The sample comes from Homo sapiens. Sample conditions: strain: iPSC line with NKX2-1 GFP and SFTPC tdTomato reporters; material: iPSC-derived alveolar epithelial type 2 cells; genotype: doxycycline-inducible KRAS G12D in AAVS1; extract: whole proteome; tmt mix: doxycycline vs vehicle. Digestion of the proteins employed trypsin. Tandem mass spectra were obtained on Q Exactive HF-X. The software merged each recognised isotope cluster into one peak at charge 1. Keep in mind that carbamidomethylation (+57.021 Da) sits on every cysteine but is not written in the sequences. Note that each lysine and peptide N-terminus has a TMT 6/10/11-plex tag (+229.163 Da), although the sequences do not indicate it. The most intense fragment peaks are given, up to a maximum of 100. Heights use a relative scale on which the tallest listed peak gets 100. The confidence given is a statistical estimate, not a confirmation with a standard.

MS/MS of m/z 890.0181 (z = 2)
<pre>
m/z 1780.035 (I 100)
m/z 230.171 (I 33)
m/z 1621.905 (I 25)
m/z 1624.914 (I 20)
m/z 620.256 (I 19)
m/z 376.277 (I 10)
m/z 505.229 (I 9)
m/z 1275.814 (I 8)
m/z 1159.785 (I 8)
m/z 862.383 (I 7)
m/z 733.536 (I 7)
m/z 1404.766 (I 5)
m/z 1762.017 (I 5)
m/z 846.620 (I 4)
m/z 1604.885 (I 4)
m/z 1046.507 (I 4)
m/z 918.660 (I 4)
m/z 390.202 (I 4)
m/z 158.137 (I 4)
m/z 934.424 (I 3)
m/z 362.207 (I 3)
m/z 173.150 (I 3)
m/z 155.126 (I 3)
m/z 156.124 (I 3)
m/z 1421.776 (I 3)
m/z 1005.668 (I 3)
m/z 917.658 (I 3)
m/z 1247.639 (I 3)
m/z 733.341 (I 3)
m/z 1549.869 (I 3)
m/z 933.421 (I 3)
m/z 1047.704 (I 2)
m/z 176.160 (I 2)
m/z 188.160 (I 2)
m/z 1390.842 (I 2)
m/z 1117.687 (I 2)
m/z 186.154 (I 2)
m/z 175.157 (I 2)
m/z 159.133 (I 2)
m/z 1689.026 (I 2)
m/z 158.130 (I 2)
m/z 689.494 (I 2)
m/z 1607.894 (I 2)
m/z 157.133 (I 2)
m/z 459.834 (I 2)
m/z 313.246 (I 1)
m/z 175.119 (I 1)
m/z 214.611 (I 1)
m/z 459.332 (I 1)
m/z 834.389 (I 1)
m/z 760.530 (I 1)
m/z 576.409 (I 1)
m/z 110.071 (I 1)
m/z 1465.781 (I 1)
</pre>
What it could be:
1) CDDLEALKK (prob. 99%)
Mods: only the fixed ones | Calculated monoisotopic mass: 1778.0217 Da | Precursor error: -0.0 ppm | Intensity explained: 34% | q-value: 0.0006 | Protein: Integrin beta-1 (ITGB1, P05556) | Observed mass: 1778.022 Da | Residues the ladder does not order: none
Fragment assignments: y1 +K at 376.28 | y2 +K at 733.54 | y3 +L at 846.62 | y4 +A at 917.66 | y4 2+ at 459.33 | y6 +LE at 1159.79 | b1 +C at 390.20 | b2 +D at 505.23 | b3 +D at 620.26 | b4 +L at 733.34 | b5 +E at 862.38 | b6 +A at 933.42 | b7 +L at 1046.51 | a1 at 362.21 | a5 at 834.39 | tag ion at 230.17 | y4 2+ isotope at 459.83